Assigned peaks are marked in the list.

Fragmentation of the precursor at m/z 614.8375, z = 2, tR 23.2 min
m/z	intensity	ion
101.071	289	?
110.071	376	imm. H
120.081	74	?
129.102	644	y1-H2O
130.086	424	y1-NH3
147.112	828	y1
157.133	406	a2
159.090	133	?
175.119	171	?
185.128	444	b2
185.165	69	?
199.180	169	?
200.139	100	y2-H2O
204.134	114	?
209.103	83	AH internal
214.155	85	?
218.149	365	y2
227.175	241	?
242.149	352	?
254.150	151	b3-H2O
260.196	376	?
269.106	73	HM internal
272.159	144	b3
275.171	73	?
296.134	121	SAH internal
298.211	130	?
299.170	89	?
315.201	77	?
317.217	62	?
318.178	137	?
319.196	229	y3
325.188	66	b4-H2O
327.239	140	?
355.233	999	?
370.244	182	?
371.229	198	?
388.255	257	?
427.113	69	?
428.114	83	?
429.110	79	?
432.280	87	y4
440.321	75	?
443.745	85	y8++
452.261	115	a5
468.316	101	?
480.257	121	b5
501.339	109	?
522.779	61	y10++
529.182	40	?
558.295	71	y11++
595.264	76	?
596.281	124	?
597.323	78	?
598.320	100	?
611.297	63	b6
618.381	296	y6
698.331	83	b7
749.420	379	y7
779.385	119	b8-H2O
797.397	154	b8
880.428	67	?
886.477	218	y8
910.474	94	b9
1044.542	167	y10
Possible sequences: {"IASAHMSVLTAK": "99%"}
Modified residues: none
Calculated mass: 1227.6645 Da
Precursor error: -3.3 ppm
Explained intensity: 55%
Backbone bonds with an ion: 11 of 11
Residues whose order the peaks leave open: none

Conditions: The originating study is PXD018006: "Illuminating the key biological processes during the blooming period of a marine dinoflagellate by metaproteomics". The origin of the sample is Prorocentrum donghaiense. Sample details: material: cells (field phytoplankton); setting: coastal sea, dinoflagellate bloom area; extract: tryptic peptides, high-pH reversed-phase fraction. Digestion was done with trypsin. MS2 spectra: HCD, acquired on Q Exactive HF.